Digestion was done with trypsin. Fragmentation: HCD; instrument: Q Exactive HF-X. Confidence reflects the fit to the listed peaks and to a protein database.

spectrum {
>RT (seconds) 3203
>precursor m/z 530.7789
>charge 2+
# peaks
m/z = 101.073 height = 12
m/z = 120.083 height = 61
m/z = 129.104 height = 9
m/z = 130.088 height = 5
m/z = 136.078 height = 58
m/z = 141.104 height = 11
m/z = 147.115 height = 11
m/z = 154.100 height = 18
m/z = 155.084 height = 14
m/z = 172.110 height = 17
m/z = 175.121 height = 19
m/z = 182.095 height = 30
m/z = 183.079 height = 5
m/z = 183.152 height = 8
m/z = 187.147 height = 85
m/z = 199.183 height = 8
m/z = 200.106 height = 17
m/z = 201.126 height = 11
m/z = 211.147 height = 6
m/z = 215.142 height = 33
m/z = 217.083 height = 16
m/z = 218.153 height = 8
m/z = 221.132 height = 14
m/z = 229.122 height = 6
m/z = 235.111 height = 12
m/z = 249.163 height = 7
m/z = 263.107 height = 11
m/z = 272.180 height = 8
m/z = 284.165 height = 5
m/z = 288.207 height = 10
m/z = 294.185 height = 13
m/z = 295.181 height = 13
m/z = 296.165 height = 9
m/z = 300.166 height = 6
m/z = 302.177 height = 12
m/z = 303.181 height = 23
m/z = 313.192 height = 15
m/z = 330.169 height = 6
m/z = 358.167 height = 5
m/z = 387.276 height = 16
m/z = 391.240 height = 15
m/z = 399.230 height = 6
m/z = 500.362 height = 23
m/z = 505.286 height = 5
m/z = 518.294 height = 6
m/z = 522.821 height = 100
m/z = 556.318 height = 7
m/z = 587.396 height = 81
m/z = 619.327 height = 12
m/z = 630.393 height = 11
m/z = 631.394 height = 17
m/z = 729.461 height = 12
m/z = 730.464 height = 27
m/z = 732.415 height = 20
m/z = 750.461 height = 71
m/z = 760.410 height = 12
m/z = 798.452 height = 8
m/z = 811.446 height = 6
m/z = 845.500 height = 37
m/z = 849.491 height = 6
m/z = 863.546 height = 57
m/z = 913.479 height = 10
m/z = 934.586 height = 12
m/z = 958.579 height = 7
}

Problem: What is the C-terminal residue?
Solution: K, lysine.

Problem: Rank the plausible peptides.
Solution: FDELYVFK
Confidence: 99%
Other contenders: none in contention

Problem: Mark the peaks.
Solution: imm F at 120.083, y_1-H2O+ at 129.104, y_1-NH3+ at 130.088, imm Y at 136.078, y_1+ at 147.115, a_2+ at 235.111, b_2+ at 263.107, y_2+ at 294.185, y_4+ at 556.318, y_6+ at 798.452, y_7+ at 913.479

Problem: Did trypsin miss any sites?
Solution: No, none.